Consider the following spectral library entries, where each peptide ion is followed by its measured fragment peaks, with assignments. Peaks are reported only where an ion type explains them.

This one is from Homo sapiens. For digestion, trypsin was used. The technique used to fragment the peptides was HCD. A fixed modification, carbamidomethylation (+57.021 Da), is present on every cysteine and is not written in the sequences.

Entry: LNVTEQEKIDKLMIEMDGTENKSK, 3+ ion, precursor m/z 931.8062
129.102=297 y1-H2O
147.113=78 y1
186.123=71 internal NV-CO
200.140=66 a2
211.108=103 b2-NH3
214.119=63 internal NV
228.134=999 b2
234.145=177 y2
327.202=170 b3
410.239=64 b4-H2O
428.250=87 b4
476.282=96 y4
706.387=135 b12^2+
763.393=332 y7
771.912=101 b13^2+
828.454=81 b14^2+
878.420=198 y8
925.805=64 p-H2O^3+
926.136=128 p-NH3^3+
1009.460=234 y9
1055.034=71 y18^2+
1120.500=64 y10-H2O
1138.505=276 y10
1170.598=69 b10
1183.574=71 y20^2+
1251.587=191 y11
1283.646=67 y22^2+
1382.628=129 y12
Confidence in the match: 99%

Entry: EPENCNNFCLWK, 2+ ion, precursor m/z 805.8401
120.081=149 immonium F
129.103=273 y1-H2O
130.087=352 y1-NH3
133.043=118 immonium C(cam)
147.113=814 y1
159.092=291 immonium W
199.108=185 a2
209.092=530 b2-H2O
226.083=160 internal EN-H2O
227.103=100 b2
244.092=117 internal EN
275.081=59 internal NC
315.182=57 y2-H2O
316.167=97 y2-NH3
333.192=999 y2
338.135=208 b3-H2O
446.276=287 y3
452.177=245 b4-H2O
606.308=546 y4
612.209=246 b5-H2O
753.377=313 y5
840.297=99 b7-H2O
867.421=357 y6
964.445=52 y7-NH3
981.462=370 y7
987.357=273 b8-H2O
1141.490=370 y8
1255.547=165 y9
1384.578=51 y10
Confidence in the match: 99%

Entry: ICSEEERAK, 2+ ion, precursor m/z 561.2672
112.087=43 immonium R-NH3
129.102=126 y1-H2O
130.087=50 y1-NH3
133.043=78 immonium C(cam)
147.113=84 y1
246.127=116 a2
248.070=39 internal CS
274.122=243 b2
374.252=67 y3
415.704=46 y7-H2O^2+
495.723=52 y8-H2O^2+
496.214=88 y8-NH3^2+
503.294=118 y4
504.725=543 y8^2+
552.261=37 p-H2O^2+
632.336=131 y5
761.379=168 y6
830.403=68 y7-H2O
831.391=51 y7-NH3
848.411=999 y7
991.417=43 y8-NH3
1008.442=329 y8
Confidence in the match: 99%